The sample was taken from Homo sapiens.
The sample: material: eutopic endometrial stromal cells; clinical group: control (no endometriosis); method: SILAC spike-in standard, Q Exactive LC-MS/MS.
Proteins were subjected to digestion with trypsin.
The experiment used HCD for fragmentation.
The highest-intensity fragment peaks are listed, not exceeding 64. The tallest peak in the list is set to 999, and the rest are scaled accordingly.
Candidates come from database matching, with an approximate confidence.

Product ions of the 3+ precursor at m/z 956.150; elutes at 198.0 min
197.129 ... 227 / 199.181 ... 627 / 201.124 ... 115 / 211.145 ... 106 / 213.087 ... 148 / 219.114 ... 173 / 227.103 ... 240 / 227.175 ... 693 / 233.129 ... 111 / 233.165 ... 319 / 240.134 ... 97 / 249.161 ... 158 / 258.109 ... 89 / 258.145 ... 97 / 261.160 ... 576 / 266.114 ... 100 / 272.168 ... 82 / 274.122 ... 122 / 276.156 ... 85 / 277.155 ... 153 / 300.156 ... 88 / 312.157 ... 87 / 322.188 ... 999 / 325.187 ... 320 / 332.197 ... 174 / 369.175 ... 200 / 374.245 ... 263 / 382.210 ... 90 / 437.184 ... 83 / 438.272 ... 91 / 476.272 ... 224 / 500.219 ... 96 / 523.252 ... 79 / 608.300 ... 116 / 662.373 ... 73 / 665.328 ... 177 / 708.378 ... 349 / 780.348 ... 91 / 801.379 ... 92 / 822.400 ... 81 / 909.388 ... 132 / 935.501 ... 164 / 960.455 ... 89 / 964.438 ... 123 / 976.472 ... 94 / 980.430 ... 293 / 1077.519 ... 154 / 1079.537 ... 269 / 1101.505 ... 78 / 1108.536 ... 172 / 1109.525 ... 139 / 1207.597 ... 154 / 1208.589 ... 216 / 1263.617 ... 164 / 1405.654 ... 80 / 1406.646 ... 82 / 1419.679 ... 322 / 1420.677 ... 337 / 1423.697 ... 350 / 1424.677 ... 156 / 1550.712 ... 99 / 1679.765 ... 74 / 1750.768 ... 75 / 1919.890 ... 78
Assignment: IILPVQGPEPAAEMPDVKAEDEVDFR at M+1 (90%)
Modifications: none; Molecular formula: C127H201N31O42S; Theoretical neutral mass: 2864.4266 Da; Matched intensity: 48%; Bonds covered: 15 of 25; Stretches of unproven order: P4-Q6, G7-A11, P15-D16, E22-V23, F25-R26
Ion assignments: 199.181 -> a(2); 219.114 -> y(3) 2+; 227.175 -> b(2); 240.134 -> int(PAA); 312.157 -> int(PDV); 322.188 -> y(2); 325.187 -> int(PVQ); 369.175 -> int(EPAA); 382.210 -> int(PVQG); 438.272 -> int(LPVQ); 500.219 -> int(PAAEM); 608.300 -> int(PVQGPE); 665.328 -> y(5); 780.348 -> y(6); 909.388 -> y(7); 980.430 -> y(8); 1101.505 -> y(20) 2+; 1108.536 -> y(9); 1207.597 -> y(10); 1263.617 -> y(23) 2+; 1419.679 -> y(12); 1420.677 -> y(12) iso1; 1550.712 -> y(13); 1679.765 -> y(14); 1750.768 -> y(15)